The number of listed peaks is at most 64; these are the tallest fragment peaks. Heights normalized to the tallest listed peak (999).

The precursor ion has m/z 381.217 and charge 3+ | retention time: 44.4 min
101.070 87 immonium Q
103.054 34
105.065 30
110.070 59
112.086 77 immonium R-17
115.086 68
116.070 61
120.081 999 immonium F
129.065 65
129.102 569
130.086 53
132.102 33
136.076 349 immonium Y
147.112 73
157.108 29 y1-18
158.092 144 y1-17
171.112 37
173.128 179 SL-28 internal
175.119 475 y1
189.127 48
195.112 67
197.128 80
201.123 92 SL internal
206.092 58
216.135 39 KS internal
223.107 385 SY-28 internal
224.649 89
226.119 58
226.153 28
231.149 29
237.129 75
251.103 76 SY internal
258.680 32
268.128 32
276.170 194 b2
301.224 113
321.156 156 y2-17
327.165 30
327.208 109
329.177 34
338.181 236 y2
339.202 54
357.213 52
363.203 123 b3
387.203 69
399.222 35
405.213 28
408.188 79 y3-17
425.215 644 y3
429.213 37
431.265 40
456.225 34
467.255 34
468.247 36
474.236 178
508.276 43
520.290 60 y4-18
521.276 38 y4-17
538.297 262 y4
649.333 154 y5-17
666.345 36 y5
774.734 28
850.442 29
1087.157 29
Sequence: FKSLQLSYR [98%]
Modifications: none
Explained intensity: 65%
Neutral mass: 1140.629 Da
Order not fixed by the main ion series: F1-K2

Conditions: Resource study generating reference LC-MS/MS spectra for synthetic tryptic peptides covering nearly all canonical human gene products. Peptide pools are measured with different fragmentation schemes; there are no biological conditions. The sample: run type: standard. MS/MS fragmentation: HCD. Material: synthetic peptides.